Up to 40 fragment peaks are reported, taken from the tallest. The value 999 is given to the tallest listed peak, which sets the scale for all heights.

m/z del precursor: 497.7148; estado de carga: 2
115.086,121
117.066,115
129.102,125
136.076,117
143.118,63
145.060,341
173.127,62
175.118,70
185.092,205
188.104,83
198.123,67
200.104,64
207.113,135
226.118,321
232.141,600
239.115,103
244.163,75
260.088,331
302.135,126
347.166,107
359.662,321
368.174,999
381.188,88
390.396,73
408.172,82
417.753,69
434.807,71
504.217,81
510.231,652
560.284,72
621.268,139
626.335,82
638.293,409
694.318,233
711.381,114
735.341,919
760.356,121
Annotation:
175.118 → y1 +R
232.141 → y2 +G
347.166 → y3 +D
510.231 → y4 +Y
638.293 → y5 +Q
735.341 → y6 +P
368.174 → y6^2
145.060 → b2 +SG
260.088 → b3 +D
621.268 → y5-17
359.662 → y6-17^2
117.066 → a2
198.123 → internal PQ-28
226.118 → internal PQ
136.076 → imm(Y)
Putative IDs: {"SGDPQYDGR": 0.99}
Calculated mass: 993.4152 Da | Matched intensity: 71% | Backbone bonds with an ion: 7 of 8 | Taxon: Canis lupus | Observed mass: 993.415 Da | Order not shown by the fragments: S1-G2

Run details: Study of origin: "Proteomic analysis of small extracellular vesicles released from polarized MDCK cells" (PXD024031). The sample was obtained from Canis lupus familiaris. Serum-free media cleared by stepwise centrifugation and 0.22 µm filtration; sEVs pelleted by ultracentrifugation (P100); TCA precipitation; DTT/iodoacetic acid; trypsin; SCX and C18 tip cleanup; EASY-nLC 1200 with Q Exactive Plus, data-dependent MS/MS. Enzyme used for proteolysis: trypsin.